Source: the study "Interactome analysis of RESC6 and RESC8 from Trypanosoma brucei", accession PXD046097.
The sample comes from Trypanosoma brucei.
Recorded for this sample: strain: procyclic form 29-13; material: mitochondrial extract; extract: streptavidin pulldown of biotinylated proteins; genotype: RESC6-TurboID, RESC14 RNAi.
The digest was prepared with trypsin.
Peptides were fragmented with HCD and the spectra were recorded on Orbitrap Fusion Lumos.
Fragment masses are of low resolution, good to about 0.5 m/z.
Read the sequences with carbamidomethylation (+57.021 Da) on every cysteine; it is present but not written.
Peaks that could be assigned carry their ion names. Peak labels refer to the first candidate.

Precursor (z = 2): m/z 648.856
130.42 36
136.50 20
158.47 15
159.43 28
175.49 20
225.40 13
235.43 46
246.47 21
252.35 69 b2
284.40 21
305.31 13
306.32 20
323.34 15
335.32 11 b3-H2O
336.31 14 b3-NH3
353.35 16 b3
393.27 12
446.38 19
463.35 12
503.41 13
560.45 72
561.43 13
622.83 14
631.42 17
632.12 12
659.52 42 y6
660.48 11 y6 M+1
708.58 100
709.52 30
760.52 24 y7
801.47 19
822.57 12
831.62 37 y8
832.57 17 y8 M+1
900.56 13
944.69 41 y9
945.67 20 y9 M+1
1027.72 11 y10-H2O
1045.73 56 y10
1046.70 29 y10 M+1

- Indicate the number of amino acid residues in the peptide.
  Peptide length = 12 residues.

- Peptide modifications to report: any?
  No.

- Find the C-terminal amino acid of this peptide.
  R, arginine.

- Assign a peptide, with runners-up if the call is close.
  NHTLATGLLSNR - 99%

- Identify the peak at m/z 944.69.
  The peak at m/z 944.69 is y9: the last 9 residues (LATGLLSNR), charge 1+.

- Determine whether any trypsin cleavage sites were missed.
  The peptide contains none.

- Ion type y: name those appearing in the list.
  y6, y7, y8, y9 and y10.